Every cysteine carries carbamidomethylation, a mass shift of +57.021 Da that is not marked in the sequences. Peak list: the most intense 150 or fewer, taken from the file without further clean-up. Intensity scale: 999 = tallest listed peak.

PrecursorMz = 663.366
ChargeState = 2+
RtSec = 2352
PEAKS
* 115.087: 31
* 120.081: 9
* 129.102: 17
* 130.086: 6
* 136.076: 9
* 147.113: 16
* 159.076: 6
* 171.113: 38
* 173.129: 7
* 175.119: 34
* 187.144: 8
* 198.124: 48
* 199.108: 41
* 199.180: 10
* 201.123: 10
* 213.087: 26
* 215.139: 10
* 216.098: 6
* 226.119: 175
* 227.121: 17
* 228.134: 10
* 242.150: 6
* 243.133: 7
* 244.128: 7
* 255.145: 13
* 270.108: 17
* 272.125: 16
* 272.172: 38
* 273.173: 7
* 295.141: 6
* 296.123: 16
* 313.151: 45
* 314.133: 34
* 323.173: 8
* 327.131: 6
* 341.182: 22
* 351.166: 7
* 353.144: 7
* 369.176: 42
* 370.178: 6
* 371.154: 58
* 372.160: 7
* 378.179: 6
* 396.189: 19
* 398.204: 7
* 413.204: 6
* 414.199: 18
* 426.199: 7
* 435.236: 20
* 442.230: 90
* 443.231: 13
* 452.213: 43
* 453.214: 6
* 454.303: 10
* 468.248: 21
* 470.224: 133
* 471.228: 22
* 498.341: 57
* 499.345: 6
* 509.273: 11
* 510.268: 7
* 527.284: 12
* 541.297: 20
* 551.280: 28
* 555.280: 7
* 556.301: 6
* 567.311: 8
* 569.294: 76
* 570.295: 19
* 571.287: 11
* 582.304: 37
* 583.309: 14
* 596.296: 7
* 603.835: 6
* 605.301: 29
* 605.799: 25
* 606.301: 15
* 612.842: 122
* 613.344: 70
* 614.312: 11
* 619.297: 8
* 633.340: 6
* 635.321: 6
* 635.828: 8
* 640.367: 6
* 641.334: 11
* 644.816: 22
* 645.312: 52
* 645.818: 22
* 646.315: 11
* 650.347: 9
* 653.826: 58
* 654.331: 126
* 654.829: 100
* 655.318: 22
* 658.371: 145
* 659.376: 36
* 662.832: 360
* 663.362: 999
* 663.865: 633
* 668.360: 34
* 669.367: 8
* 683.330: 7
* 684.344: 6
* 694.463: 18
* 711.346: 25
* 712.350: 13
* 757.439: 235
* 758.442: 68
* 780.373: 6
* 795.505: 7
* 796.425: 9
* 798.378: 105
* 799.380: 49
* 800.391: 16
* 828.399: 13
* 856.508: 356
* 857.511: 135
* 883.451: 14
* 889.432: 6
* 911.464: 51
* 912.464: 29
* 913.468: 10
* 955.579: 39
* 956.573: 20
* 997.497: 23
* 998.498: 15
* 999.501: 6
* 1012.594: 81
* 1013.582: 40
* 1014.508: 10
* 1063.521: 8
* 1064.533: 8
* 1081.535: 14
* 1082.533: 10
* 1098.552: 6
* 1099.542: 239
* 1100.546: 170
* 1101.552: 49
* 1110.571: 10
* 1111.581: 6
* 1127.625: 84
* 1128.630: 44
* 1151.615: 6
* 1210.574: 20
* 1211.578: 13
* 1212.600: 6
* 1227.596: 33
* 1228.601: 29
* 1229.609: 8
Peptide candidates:
1. TPDGVVVCPILR: 99%
Modified residues: only the fixed ones
Elemental formula: C58H100N16O17S
Monoisotopic mass: 1324.7173 Da
Explained intensity: 59%
Neutral mass: 1324.717 Da
Residues whose order the peaks leave open: P9-L11
Peak identities: a2 (171.113), y1 (175.119), b2 (199.108), int PD (213.087), int PDG (270.108), int DGV (272.125), b3-H2O (296.123), b3 (314.133), b4-H2O (353.144), int PDGV (369.176), int PDGV iso1 (370.178), b4 (371.154), b4 iso1 (372.160), a5 (442.230), a5 iso1 (443.231), b5-H2O (452.213), b5-H2O iso1 (453.214), int PDGVV (468.248), b5 (470.224), b5 iso1 (471.228), y4 (498.341), y4 iso1 (499.345), a6 (541.297), b6-H2O (551.280), int PDGVVV (567.311), b6 (569.294), b6 iso1 (570.295), y11-H2O++ (603.835), y11++ (612.842), y11++ iso1 (613.344), a7 (640.367), b7-H2O (650.347), y5 (658.371), y5 iso1 (659.376), p++ (663.362), p++ iso1 (663.865), b7 (668.360), b7 iso1 (669.367), y6 (757.439), y6 iso1 (758.442), b8 (828.399), y7 (856.508), y7 iso1 (857.511), y8 (955.579), y9 (1012.594), y10 (1127.625), y10 iso1 (1128.630), b11 (1151.615)

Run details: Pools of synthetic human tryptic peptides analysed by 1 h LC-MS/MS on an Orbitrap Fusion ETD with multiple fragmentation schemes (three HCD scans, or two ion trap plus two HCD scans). The sample: run type: standard. MS2 fragmentation method: HCD. Sample: chemically synthesised peptides.